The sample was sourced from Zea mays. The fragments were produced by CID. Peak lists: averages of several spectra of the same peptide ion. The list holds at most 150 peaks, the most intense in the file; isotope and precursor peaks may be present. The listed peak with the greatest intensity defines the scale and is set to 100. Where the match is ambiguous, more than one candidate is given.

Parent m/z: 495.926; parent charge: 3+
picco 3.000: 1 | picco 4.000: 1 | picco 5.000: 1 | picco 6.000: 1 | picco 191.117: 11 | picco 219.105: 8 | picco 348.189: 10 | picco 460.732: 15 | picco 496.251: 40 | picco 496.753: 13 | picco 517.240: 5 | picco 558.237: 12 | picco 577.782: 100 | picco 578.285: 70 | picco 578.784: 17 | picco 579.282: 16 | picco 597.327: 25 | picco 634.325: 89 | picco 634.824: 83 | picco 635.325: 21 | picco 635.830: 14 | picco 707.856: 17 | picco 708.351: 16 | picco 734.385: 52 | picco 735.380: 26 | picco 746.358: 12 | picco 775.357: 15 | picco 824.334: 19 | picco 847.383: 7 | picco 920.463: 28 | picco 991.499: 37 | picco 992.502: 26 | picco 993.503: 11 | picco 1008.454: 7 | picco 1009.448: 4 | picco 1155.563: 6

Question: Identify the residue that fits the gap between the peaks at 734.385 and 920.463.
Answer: The gap comes to 186.078. The residue that fits is tryptophan (W), residue mass 186.079.

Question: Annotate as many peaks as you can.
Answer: y5 597.327 | y6 734.385 | y7 920.463 | y7^2+ 460.732 | y8 991.499 | y9^2+ 577.782 | y10^2+ 634.325 | y11^2+ 707.856 | a2 191.117 | internal LYA 348.189 | internal HEHL 517.240 | internal YAWH 558.237 | y9^2+ isotope 578.285 | y9^2+ 2nd isotope 578.784 | y9^2+ 3rd isotope 579.282 | y10^2+ isotope 634.824 | y10^2+ 2nd isotope 635.325 | y10^2+ 3rd isotope 635.830 | y11^2+ isotope 708.351 | y6 isotope 735.380 | y8 isotope 992.502 | y8 2nd isotope 993.503

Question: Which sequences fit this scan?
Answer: AFLYAWHEHLAK - almost certain